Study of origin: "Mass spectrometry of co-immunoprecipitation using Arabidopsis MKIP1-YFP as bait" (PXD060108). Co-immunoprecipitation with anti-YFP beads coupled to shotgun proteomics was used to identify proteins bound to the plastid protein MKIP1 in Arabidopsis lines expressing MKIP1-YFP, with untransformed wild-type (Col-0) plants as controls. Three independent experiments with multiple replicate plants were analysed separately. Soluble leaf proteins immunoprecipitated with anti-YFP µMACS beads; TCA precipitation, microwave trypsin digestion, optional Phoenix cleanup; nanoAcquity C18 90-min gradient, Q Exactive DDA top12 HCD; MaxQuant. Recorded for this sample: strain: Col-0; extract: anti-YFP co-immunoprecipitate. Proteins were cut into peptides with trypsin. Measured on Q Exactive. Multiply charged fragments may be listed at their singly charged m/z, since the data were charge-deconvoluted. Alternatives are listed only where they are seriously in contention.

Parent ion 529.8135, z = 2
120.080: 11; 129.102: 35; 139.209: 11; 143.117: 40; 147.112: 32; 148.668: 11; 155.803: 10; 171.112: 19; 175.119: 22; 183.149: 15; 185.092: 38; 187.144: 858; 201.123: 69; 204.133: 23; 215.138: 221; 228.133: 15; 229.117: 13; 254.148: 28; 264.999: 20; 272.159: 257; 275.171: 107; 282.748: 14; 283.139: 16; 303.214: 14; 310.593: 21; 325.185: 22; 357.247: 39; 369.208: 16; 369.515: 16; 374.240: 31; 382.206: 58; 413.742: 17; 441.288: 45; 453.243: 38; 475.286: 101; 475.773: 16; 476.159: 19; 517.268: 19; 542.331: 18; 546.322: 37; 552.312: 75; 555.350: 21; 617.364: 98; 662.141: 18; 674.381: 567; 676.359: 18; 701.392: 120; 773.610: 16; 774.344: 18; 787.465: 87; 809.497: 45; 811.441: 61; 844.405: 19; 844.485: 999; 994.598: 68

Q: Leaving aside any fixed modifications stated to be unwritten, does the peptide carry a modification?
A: No.

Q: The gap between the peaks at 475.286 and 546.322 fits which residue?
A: The residue mass of alanine (A) is 71.037, which matches the gap of 71.036.

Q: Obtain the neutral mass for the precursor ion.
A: Taking the proton mass 1.00728 off the m/z and then multiplying by 2 gives 1057.612 Da.

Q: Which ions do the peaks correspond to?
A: 129.102 -> y1-H2O | 143.117 -> int. LG-CO | 147.112 -> y1 | 171.112 -> int. LG | 187.144 -> a2 | 201.123 -> int. TV | 204.133 -> y2 | 215.138 -> b2 | 228.133 -> int. GLG | 254.148 -> b3-H2O | 272.159 -> b3 | 275.171 -> y3 | 374.240 -> y4 | 413.742 -> y10-H2O^2 | 475.286 -> y5 | 546.322 -> y6 | 617.364 -> y7 | 674.381 -> y8 | 787.465 -> y9 | 844.485 -> y10

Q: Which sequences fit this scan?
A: TLGLGAATVAGK
Confidence: 99%